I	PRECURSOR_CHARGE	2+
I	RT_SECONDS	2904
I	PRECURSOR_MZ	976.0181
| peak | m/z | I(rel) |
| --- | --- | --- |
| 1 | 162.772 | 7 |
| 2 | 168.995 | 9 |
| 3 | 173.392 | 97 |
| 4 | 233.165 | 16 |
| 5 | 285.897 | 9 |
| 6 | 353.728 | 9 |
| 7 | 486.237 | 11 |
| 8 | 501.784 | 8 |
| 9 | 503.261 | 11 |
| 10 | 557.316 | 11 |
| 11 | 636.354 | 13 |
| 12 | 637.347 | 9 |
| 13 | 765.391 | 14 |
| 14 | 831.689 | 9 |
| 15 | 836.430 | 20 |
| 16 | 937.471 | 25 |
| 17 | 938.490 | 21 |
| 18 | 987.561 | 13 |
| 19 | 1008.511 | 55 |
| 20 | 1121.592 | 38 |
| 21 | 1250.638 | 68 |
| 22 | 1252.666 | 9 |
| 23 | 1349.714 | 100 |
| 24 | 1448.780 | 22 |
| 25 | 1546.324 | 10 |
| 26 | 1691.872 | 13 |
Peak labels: y(6) (636.354), y(7) +E (765.391), y(8) +A (836.430), y(9) +T (937.471), y(10) +A (1008.511), y(11) +I (1121.592), y(12) +E (1250.638), y(13) +V (1349.714), y(14) +V (1448.780), b(5) (503.261), b(5)-NH3 (486.237), a(2) (233.165)
Candidate peptides: {"FIAGNVVEIATAESGVFAR": "99%"}
Monoisotopic mass: 1950.0211 Da; Precursor mass error: +0.3 ppm; Bond coverage: 9 of 18; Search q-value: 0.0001; Source protein: Glutamate 5-kinase (proB, A0A0D8FYY1); Protein positions: 306-324; Observed mass: 1950.022 Da; Order not shown by the fragments: F1-N5, S14-R19

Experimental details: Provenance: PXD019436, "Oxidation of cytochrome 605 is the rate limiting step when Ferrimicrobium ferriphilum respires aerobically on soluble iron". In terms of species, the sample is from Ferrimicrobium acidiphilum DSM 19497. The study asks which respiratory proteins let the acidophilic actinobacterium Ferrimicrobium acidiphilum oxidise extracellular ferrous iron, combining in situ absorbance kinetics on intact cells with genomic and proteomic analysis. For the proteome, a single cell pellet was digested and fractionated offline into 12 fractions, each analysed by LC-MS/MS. Sample details: run type: fraction series; strain: DSM 19497; material: cells; fraction: basic reverse phase fraction 02. Enzyme: trypsin. Spectra were recorded on Orbitrap Fusion using HCD fragmentation.